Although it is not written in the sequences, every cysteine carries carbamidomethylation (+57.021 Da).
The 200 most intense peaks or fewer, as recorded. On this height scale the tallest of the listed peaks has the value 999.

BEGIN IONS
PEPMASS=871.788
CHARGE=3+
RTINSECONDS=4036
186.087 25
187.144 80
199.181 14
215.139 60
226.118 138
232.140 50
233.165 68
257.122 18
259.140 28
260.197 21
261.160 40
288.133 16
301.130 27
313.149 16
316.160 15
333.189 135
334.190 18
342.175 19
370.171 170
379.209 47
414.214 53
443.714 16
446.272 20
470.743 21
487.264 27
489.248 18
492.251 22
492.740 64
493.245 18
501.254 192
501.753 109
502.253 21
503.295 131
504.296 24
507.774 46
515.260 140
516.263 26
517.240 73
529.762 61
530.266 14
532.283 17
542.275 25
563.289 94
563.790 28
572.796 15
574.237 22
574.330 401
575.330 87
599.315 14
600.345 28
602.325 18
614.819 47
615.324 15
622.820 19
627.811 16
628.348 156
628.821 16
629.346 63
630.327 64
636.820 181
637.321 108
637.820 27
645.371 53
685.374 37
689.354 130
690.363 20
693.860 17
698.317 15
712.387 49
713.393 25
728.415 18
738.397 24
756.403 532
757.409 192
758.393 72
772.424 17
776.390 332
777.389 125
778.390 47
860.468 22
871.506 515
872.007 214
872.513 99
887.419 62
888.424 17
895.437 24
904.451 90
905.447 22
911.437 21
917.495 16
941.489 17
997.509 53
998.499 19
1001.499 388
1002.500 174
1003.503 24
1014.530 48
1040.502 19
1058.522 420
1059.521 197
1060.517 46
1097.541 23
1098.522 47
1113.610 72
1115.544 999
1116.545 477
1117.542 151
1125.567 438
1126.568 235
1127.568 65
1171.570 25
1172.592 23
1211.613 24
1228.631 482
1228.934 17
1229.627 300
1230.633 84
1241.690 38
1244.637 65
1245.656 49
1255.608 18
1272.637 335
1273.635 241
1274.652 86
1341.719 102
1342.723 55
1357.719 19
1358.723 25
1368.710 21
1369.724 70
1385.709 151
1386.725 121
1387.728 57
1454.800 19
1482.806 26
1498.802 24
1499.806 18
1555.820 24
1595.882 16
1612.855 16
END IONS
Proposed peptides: {"TIYHLQPSGQFIIGGPQSDAGLTGR": "99%"}
Modified residues: none | Calculated mass: 2612.3347 Da | Share of listed intensity explained: 82% | Cleavages seen: 20 of 24 | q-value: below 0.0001 | Protein match: S-adenosylmethionine synthase (DPMN_024154, A0A9D4RC16) | Protein positions: 260-284 | Neutral mass: 2612.342 Da | Stretches of unproven order: T1-I2, Y3-H4, P7-S8, G24-R25
Peak labels: 232.14 y2, 333.19 y3, 446.27 y4, 503.30 y5, 574.33 y6, 689.35 y7, 776.39 y8, 904.45 y9, 1001.50 y10, 501.25 y10++, 1058.52 y11, 529.76 y11++, 1115.54 y12, 1228.63 y13, 614.82 y13++, 1341.72 y14, 215.14 b2, 515.26 b4, 628.35 b5, 756.40 b6, 470.74 b8++, 997.51 b9, 1125.57 b10, 563.29 b10++, 1272.64 b11, 636.82 b11++, 1385.71 b12, 1498.80 b13, 1555.82 b14, 1612.86 b15, 316.16 y3-NH3, 887.42 y9-NH3, 492.25 y10-H2O++, 492.74 y10-NH3++, 1040.50 y11-H2O, 1097.54 y12-H2O, 1098.52 y12-NH3, 1211.61 y13-NH3, 738.40 b6-H2O, 1255.61 b11-NH3, 627.81 b11-H2O++, 1368.71 b12-NH3, 187.14 a2, 487.26 a4, 1244.64 a11, 1357.72 a12, 186.09 int(GQ), 226.12 int(QP), 233.17 int(FI-CO), 261.16 int(FI), 301.13 int(YH), 313.15 int(QPS), 370.17 int(QPSG), 379.21 int(HLQ), 414.21 int(IYH), 517.24 int(PSGQF), 542.28 int(YHLQ), 630.33 int(PSGQFI), 334.19 y3 M+1, 493.25 y10-NH3++ M+1, 501.75 y10++ M+1, 502.25 y10++ M+2, 504.30 y5 M+1, 516.26 b4 M+1, 530.27 y11++ M+1, 563.79 b10++ M+1, 575.33 y6 M+1, 615.32 y13++ M+1, 629.35 b5 M+1, 637.32 b11++ M+1, 637.82 b11++ M+2, 690.36 y7 M+1, 757.41 b6 M+1, 777.39 y8 M+1, 778.39 y8 M+2, 888.42 y9-NH3 M+1, 905.45 y9 M+1, 1002.50 y10 M+1, 1003.50 y10 M+2, 1059.52 y11 M+1, 1060.52 y11 M+2, 1116.55 y12 M+1, 1117.54 y12 M+2, 1126.57 b10 M+1, 1127.57 b10 M+2, 1229.63 y13 M+1, 1230.63 y13 M+2, 1273.64 b11 M+1, 1342.72 y14 M+1, 1358.72 a12 M+1, 1499.81 b13 M+1

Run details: Species of origin: Dreissena polymorpha. Cleavage enzyme: trypsin. The mass spectrometer was Q Exactive.